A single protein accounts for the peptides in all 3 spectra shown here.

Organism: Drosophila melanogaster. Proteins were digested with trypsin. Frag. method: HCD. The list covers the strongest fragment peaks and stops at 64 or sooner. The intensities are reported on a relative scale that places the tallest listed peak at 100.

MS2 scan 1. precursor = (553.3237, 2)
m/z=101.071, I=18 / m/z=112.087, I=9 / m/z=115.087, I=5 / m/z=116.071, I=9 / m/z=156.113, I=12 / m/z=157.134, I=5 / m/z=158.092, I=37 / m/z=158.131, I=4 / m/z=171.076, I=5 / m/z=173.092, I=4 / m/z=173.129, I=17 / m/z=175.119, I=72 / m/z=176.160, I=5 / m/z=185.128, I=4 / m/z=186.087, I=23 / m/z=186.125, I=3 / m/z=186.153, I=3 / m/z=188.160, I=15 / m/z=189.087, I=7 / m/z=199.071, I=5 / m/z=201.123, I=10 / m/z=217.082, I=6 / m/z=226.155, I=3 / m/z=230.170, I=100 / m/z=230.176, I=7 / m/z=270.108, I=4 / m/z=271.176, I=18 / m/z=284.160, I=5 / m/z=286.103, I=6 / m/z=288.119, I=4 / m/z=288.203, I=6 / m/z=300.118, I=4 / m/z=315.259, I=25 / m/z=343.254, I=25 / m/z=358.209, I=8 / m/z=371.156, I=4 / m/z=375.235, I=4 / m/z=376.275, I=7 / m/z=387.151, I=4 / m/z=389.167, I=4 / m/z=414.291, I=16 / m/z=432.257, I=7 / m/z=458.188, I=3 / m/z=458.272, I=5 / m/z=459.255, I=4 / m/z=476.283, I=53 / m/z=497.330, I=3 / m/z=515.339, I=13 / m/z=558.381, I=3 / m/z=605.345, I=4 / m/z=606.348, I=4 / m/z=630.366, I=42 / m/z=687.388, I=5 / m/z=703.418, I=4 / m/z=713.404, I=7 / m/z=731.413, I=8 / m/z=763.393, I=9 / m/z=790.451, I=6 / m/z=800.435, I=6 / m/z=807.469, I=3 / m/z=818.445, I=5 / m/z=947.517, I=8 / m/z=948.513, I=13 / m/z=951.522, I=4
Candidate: [TMT6plex]-IATDTSLR
Confidence in the match: 99%
Interpreted peaks:
m/z=101.071, I=18 <?> / m/z=112.087, I=9 <R-NH3 immonium> / m/z=115.087, I=5 <?> / m/z=116.071, I=9 <?> / m/z=156.113, I=12 <?> / m/z=157.134, I=5 <?> / m/z=158.092, I=37 <y_1-NH3> / m/z=158.131, I=4 <?> / m/z=171.076, I=5 <internal TS-H2O> / m/z=173.092, I=4 <internal AT> / m/z=173.129, I=17 <internal SL-CO> / m/z=175.119, I=72 <y_1> / m/z=176.160, I=5 <?> / m/z=185.128, I=4 <?> / m/z=186.087, I=23 <?> / m/z=186.125, I=3 <?> / m/z=186.153, I=3 <?> / m/z=188.160, I=15 <?> / m/z=189.087, I=7 <internal TS> / m/z=199.071, I=5 <internal TD-H2O> / m/z=201.123, I=10 <internal SL> / m/z=217.082, I=6 <internal TD> / m/z=226.155, I=3 <?> / m/z=230.170, I=100 <tag ion> / m/z=230.176, I=7 <?> / m/z=270.108, I=4 <internal ATD-H2O> / m/z=271.176, I=18 <y_2-NH3> / m/z=284.160, I=5 <?> / m/z=286.103, I=6 <?> / m/z=288.119, I=4 <internal ATD> / m/z=288.203, I=6 <y_2> / m/z=300.118, I=4 <?> / m/z=315.259, I=25 <a_1> / m/z=343.254, I=25 <b_1> / m/z=358.209, I=8 <y_3-NH3> / m/z=371.156, I=4 <?> / m/z=375.235, I=4 <y_3> / m/z=376.275, I=7 <?> / m/z=387.151, I=4 <?> / m/z=389.167, I=4 <internal ATDT> / m/z=414.291, I=16 <b_2> / m/z=432.257, I=7 <?> / m/z=458.188, I=3 <?> / m/z=458.272, I=5 <y_4-H2O> / m/z=459.255, I=4 <y_4-NH3> / m/z=476.283, I=53 <y_4> / m/z=497.330, I=3 <b_3-H2O> / m/z=515.339, I=13 <b_3> / m/z=558.381, I=3 <?> / m/z=605.345, I=4 <?> / m/z=606.348, I=4 <?> / m/z=630.366, I=42 <b_4> / m/z=687.388, I=5 <?> / m/z=703.418, I=4 <a_5> / m/z=713.404, I=7 <b_5-H2O> / m/z=731.413, I=8 <b_5> / m/z=763.393, I=9 <y_7> / m/z=790.451, I=6 <a_6> / m/z=800.435, I=6 <b_6-H2O> / m/z=807.469, I=3 <?> / m/z=818.445, I=5 <b_6> / m/z=947.517, I=8 <?> / m/z=948.513, I=13 <?> / m/z=951.522, I=4 <?>

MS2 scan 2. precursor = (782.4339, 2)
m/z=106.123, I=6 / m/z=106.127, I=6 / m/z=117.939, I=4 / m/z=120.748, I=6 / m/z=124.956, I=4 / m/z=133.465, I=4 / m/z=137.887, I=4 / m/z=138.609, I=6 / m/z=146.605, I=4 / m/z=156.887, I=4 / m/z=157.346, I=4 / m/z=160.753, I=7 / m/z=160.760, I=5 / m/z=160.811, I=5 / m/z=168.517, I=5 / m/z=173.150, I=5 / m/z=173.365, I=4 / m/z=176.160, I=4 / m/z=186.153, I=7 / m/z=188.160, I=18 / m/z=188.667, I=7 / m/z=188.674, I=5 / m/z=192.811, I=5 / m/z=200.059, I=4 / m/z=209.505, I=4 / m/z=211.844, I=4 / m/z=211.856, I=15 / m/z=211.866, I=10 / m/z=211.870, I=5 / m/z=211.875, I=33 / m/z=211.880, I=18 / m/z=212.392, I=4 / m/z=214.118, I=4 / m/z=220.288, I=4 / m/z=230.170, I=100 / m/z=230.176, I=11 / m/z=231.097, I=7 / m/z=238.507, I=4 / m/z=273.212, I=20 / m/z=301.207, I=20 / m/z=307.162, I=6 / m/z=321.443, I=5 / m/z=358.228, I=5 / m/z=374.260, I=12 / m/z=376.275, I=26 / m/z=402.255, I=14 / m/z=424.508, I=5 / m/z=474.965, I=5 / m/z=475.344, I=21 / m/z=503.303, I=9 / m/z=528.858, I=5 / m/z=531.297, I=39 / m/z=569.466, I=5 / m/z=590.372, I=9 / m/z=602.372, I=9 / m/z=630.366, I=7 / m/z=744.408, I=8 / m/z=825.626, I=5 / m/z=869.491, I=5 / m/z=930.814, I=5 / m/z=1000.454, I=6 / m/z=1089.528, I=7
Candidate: [TMT6plex]-ATEVNTEDVK[TMT6plex]
Confidence in the match: 99%
Interpreted peaks:
m/z=106.123, I=6 <?> / m/z=106.127, I=6 <?> / m/z=117.939, I=4 <?> / m/z=120.748, I=6 <?> / m/z=124.956, I=4 <?> / m/z=133.465, I=4 <?> / m/z=137.887, I=4 <?> / m/z=138.609, I=6 <?> / m/z=146.605, I=4 <?> / m/z=156.887, I=4 <?> / m/z=157.346, I=4 <?> / m/z=160.753, I=7 <?> / m/z=160.760, I=5 <?> / m/z=160.811, I=5 <?> / m/z=168.517, I=5 <?> / m/z=173.150, I=5 <?> / m/z=173.365, I=4 <?> / m/z=176.160, I=4 <?> / m/z=186.153, I=7 <?> / m/z=188.160, I=18 <?> / m/z=188.667, I=7 <?> / m/z=188.674, I=5 <?> / m/z=192.811, I=5 <?> / m/z=200.059, I=4 <?> / m/z=209.505, I=4 <?> / m/z=211.844, I=4 <?> / m/z=211.856, I=15 <?> / m/z=211.866, I=10 <?> / m/z=211.870, I=5 <?> / m/z=211.875, I=33 <?> / m/z=211.880, I=18 <?> / m/z=212.392, I=4 <?> / m/z=214.118, I=4 <?> / m/z=220.288, I=4 <?> / m/z=230.170, I=100 <tag ion> / m/z=230.176, I=11 <?> / m/z=231.097, I=7 <?> / m/z=238.507, I=4 <?> / m/z=273.212, I=20 <a_1> / m/z=301.207, I=20 <b_1> / m/z=307.162, I=6 <?> / m/z=321.443, I=5 <?> / m/z=358.228, I=5 <?> / m/z=374.260, I=12 <a_2> / m/z=376.275, I=26 <y_1> / m/z=402.255, I=14 <b_2> / m/z=424.508, I=5 <?> / m/z=474.965, I=5 <?> / m/z=475.344, I=21 <y_2> / m/z=503.303, I=9 <a_3> / m/z=528.858, I=5 <?> / m/z=531.297, I=39 <b_3> / m/z=569.466, I=5 <?> / m/z=590.372, I=9 <y_3> / m/z=602.372, I=9 <a_4> / m/z=630.366, I=7 <b_4> / m/z=744.408, I=8 <b_5> / m/z=825.626, I=5 <?> / m/z=869.491, I=5 <?> / m/z=930.814, I=5 <?> / m/z=1000.454, I=6 <?> / m/z=1089.528, I=7 <b_8>

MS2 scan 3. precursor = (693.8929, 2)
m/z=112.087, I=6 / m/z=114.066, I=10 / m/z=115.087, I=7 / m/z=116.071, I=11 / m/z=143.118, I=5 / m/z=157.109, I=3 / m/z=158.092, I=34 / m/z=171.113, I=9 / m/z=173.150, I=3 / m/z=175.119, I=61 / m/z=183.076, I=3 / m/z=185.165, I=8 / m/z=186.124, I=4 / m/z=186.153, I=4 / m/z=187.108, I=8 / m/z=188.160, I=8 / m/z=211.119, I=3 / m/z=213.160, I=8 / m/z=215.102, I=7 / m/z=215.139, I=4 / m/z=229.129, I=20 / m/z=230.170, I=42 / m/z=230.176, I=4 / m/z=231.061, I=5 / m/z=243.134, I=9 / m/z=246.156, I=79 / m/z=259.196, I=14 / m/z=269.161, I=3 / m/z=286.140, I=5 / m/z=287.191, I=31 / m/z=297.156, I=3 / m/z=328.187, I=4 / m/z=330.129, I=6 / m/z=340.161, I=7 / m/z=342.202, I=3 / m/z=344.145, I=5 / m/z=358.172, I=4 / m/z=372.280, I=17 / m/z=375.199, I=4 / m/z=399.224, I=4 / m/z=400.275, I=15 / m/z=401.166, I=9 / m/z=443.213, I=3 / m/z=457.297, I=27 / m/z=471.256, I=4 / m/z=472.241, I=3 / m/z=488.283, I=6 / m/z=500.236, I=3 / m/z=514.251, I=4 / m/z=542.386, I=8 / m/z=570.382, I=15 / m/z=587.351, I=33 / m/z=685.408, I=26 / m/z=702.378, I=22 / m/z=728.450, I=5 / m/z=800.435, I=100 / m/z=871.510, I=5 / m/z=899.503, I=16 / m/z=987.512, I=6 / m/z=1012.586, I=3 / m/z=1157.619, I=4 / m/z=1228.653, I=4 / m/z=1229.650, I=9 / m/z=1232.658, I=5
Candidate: [TMT6plex]-GLGLDDVLEAR
Confidence in the match: 99%
Interpreted peaks:
m/z=112.087, I=6 <R-NH3 immonium> / m/z=114.066, I=10 <?> / m/z=115.087, I=7 <?> / m/z=116.071, I=11 <?> / m/z=143.118, I=5 <internal LG-CO> / m/z=157.109, I=3 <y_1-H2O> / m/z=158.092, I=34 <y_1-NH3> / m/z=171.113, I=9 <internal LG> / m/z=173.150, I=3 <?> / m/z=175.119, I=61 <y_1> / m/z=183.076, I=3 <?> / m/z=185.165, I=8 <internal VL-CO> / m/z=186.124, I=4 <?> / m/z=186.153, I=4 <?> / m/z=187.108, I=8 <internal DV-CO> / m/z=188.160, I=8 <?> / m/z=211.119, I=3 <?> / m/z=213.160, I=8 <internal VL> / m/z=215.102, I=7 <internal DV> / m/z=215.139, I=4 <internal LE-CO> / m/z=229.129, I=20 <y_2-NH3> / m/z=230.170, I=42 <tag ion> / m/z=230.176, I=4 <?> / m/z=231.061, I=5 <internal DD> / m/z=243.134, I=9 <internal LE> / m/z=246.156, I=79 <y_2> / m/z=259.196, I=14 <a_1> / m/z=269.161, I=3 <?> / m/z=286.140, I=5 <internal GLD> / m/z=287.191, I=31 <b_1> / m/z=297.156, I=3 <?> / m/z=328.187, I=4 <internal DVL> / m/z=330.129, I=6 <internal DDV> / m/z=340.161, I=7 <?> / m/z=342.202, I=3 <internal VLE> / m/z=344.145, I=5 <internal LDD> / m/z=358.172, I=4 <y_3-NH3> / m/z=372.280, I=17 <a_2> / m/z=375.199, I=4 <y_3> / m/z=399.224, I=4 <internal LGLD> / m/z=400.275, I=15 <b_2> / m/z=401.166, I=9 <internal GLDD> / m/z=443.213, I=3 <internal LDDV> / m/z=457.297, I=27 <b_3> / m/z=471.256, I=4 <y_4-NH3> / m/z=472.241, I=3 <?> / m/z=488.283, I=6 <y_4> / m/z=500.236, I=3 <?> / m/z=514.251, I=4 <?> / m/z=542.386, I=8 <a_4> / m/z=570.382, I=15 <b_4> / m/z=587.351, I=33 <y_5> / m/z=685.408, I=26 <b_5> / m/z=702.378, I=22 <y_6> / m/z=728.450, I=5 <?> / m/z=800.435, I=100 <b_6> / m/z=871.510, I=5 <a_7> / m/z=899.503, I=16 <b_7> / m/z=987.512, I=6 <y_9> / m/z=1012.586, I=3 <b_8> / m/z=1157.619, I=4 <?> / m/z=1228.653, I=4 <?> / m/z=1229.650, I=9 <?> / m/z=1232.658, I=5 <?>

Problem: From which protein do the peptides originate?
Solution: RuvB-like helicase 2 (rept, Q9V3K3).

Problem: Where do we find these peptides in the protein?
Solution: GLGLDDVLEAR (26-36), IATDTSLR (389-396), ATEVNTEDVK (414-423).

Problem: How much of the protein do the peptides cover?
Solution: 29 of 481 residues covered (6%).